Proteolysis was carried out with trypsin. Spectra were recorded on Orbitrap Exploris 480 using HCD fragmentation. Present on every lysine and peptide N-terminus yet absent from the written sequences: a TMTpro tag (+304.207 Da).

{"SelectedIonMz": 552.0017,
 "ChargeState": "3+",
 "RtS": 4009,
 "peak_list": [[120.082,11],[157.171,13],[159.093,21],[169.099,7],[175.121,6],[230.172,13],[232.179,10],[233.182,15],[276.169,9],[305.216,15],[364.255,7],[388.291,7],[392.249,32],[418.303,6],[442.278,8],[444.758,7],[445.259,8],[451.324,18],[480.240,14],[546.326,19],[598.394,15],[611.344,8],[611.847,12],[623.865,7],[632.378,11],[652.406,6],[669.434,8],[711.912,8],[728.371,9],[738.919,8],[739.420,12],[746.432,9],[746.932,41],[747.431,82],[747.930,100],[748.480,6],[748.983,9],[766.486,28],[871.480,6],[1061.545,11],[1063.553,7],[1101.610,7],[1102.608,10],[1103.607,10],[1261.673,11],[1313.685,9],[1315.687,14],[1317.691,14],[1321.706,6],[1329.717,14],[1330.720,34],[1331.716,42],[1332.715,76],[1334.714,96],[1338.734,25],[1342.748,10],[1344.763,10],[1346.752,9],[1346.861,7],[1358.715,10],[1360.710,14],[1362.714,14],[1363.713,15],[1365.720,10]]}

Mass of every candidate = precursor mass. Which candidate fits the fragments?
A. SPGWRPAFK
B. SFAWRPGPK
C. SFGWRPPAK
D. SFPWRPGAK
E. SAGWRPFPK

Chosen: A (SPGWRPAFK).

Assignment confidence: 0.99
What each peak is:
120.082	F immonium
159.093	W immonium
305.216	whole tag
364.255	a_1
392.249	b_1
444.758	b_5++
445.259	b_5++ 13C
451.324	y_1
546.326	b_3
598.394	y_2
652.406	y_3-NH3
669.434	y_3
748.480	y_4-H2O
766.486	y_4
871.480	b_5-NH3